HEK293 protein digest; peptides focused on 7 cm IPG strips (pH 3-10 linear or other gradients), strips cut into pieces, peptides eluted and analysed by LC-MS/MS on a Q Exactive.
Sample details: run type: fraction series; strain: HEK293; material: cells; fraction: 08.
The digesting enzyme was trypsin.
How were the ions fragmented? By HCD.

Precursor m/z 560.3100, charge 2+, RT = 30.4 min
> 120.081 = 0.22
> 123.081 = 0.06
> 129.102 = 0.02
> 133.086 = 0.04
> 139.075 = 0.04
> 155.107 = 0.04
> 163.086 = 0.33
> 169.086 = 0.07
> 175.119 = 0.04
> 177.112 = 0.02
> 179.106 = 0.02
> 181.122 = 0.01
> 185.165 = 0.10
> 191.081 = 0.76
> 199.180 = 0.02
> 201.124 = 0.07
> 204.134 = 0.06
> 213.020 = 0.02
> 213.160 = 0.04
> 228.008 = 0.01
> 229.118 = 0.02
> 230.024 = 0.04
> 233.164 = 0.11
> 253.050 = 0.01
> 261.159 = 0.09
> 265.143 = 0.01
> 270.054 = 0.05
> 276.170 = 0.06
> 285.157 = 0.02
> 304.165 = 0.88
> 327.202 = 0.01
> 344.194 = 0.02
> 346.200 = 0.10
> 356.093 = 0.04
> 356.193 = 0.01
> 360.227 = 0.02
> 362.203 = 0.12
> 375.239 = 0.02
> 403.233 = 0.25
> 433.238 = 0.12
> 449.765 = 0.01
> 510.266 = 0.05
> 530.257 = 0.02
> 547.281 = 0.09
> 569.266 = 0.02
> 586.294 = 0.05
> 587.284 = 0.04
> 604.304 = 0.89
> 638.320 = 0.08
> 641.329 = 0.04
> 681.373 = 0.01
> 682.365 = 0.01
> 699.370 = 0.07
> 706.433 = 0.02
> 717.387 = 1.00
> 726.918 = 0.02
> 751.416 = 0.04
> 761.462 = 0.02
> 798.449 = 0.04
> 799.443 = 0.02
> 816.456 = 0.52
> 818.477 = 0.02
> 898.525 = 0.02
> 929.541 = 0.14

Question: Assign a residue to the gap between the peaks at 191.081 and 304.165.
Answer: With a residue mass of 113.084, leucine or isoleucine (L/I) matches the gap of 113.084.

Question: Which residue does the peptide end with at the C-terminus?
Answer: K = lysine.

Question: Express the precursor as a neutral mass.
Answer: 1118.605 Da, the result of (m/z minus 1.00728) times 2.

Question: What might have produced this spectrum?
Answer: (carb)-FLVIGNAGTGK (99%)

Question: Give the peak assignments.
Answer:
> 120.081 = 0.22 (F immonium)
> 123.081 = 0.06 (?)
> 129.102 = 0.02 (y1-H2O)
> 133.086 = 0.04 (?)
> 139.075 = 0.04 (?)
> 155.107 = 0.04 (?)
> 163.086 = 0.33 (a1)
> 169.086 = 0.07 (?)
> 175.119 = 0.04 (?)
> 177.112 = 0.02 (?)
> 179.106 = 0.02 (?)
> 181.122 = 0.01 (?)
> 185.165 = 0.10 (internal LV-CO)
> 191.081 = 0.76 (b1)
> 199.180 = 0.02 (?)
> 201.124 = 0.07 (?)
> 204.134 = 0.06 (y2)
> 213.020 = 0.02 (?)
> 213.160 = 0.04 (internal LV)
> 228.008 = 0.01 (?)
> 229.118 = 0.02 (?)
> 230.024 = 0.04 (?)
> 233.164 = 0.11 (?)
> 253.050 = 0.01 (?)
> 261.159 = 0.09 (?)
> 265.143 = 0.01 (y6-H2O^2)
> 270.054 = 0.05 (?)
> 276.170 = 0.06 (a2)
> 285.157 = 0.02 (internal IGN)
> 304.165 = 0.88 (b2)
> 327.202 = 0.01 (?)
> 344.194 = 0.02 (y4-H2O)
> 346.200 = 0.10 (?)
> 356.093 = 0.04 (?)
> 356.193 = 0.01 (internal IGNA)
> 360.227 = 0.02 (?)
> 362.203 = 0.12 (y4)
> 375.239 = 0.02 (a3)
> 403.233 = 0.25 (b3)
> 433.238 = 0.12 (y5)
> 449.765 = 0.01 (?)
> 510.266 = 0.05 (?)
> 530.257 = 0.02 (y6-NH3)
> 547.281 = 0.09 (y6)
> 569.266 = 0.02 (?)
> 586.294 = 0.05 (y7-H2O)
> 587.284 = 0.04 (?)
> 604.304 = 0.89 (y7)
> 638.320 = 0.08 (?)
> 641.329 = 0.04 (?)
> 681.373 = 0.01 (?)
> 682.365 = 0.01 (?)
> 699.370 = 0.07 (y8-H2O)
> 706.433 = 0.02 (?)
> 717.387 = 1.00 (y8)
> 726.918 = 0.02 (?)
> 751.416 = 0.04 (?)
> 761.462 = 0.02 (?)
> 798.449 = 0.04 (y9-H2O)
> 799.443 = 0.02 (?)
> 816.456 = 0.52 (y9)
> 818.477 = 0.02 (?)
> 898.525 = 0.02 (?)
> 929.541 = 0.14 (y10)

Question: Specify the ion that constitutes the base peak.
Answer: The signal at m/z 717.387 corresponds to y8, namely the last 8 residues (IGNAGTGK), charge 1+.